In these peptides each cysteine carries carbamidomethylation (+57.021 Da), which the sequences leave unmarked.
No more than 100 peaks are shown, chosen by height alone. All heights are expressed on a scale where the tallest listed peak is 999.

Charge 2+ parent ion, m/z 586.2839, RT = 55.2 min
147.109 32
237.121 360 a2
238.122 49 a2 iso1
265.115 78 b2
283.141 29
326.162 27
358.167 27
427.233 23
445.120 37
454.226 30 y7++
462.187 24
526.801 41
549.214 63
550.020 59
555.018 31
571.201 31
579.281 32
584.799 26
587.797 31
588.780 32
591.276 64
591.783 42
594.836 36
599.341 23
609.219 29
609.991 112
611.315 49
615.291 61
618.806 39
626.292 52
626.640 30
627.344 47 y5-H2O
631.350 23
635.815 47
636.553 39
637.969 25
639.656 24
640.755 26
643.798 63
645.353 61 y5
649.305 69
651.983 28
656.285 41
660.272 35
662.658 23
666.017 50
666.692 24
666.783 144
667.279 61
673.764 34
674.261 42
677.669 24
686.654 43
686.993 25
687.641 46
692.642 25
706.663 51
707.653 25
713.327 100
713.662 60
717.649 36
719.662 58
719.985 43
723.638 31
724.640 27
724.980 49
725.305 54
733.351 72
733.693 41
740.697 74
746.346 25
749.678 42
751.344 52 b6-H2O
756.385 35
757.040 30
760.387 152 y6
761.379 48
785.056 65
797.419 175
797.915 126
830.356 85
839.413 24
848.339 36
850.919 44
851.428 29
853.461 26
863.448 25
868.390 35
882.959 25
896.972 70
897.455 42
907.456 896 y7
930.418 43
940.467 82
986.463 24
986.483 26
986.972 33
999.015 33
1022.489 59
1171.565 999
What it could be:
#1 TYFDEIEVR [90%]
Formula: C53H78N12O18; Cleavages seen: 3 of 8; Source protein: Threonine--tRNA ligase (thrS, A0A1R4A8V7); Location: 396-404; Species: Cuniculiplasma divulgatum

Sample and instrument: Species: Cuniculiplasma divulgatum. Recorded for this sample: strain: S5 (JCM 30642T); material: cells; medium: modified DSMZ medium 88. Digestion was done with trypsin.